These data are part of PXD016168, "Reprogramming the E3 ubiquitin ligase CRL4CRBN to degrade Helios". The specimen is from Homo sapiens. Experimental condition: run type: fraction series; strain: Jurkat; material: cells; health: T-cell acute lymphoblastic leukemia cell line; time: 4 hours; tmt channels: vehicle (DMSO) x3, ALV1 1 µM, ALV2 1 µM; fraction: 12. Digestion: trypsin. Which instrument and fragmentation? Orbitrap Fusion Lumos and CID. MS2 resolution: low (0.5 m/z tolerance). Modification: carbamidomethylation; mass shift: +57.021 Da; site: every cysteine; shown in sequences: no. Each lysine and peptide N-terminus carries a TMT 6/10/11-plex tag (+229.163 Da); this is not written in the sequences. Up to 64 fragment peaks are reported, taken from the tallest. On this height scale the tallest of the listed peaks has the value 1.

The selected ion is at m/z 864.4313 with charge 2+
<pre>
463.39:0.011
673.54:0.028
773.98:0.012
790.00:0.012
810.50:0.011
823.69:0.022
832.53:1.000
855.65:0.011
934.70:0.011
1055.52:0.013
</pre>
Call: M[Oxidation]QCECTPLSK (90%)
Mods: oxidation on M1; Molecular formula: C65[13C]8H124N16[15N]2O23S3; Calculated monoisotopic mass: 1726.8458 Da; Bond coverage: 2 of 9; Protein match: Histone-lysine N-methyltransferase SETD2 (SETD2, Q9BYW2); Neutral mass: 1726.848 Da; Order taken from the database: M1-T6, P7-L8, S9-K10
Identified fragments: 463.39 [y2]; 673.54 [y4]; 1055.52 [b6]